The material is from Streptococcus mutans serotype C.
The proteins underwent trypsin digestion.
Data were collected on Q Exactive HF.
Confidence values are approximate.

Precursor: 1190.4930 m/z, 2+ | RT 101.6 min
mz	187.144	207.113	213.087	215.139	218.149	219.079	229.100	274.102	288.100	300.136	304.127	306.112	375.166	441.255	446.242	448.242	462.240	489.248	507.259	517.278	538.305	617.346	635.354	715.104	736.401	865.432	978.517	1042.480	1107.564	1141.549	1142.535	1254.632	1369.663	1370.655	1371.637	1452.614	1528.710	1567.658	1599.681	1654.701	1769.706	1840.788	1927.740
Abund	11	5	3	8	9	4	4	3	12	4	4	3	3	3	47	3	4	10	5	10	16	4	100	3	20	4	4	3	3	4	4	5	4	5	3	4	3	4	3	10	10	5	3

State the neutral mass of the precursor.
Subtract 1.00728 from the m/z and multiply the result by 2: 2378.971 Da.

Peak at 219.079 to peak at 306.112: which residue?
The two peaks differ by 87.033; this matches serine (S), residue mass 87.032.

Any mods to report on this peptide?
None to report.

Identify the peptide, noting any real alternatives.
MSSFSADSDDDDELETPPFFK
Assignment confidence: 99%
Also possible: n/a

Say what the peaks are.
219.079 b2 | 274.102 internal-SAD | 288.100 b3-18 | 306.112 b3 | 441.255 y3 | 489.248 internal-PPFF | 538.305 y4 | 635.354 y5 | 736.401 y6 | 865.432 y7 | 978.517 y8 | 1107.564 y9 | 1567.658 y13 | 1654.701 y14 | 1769.706 y15 | 1840.788 y16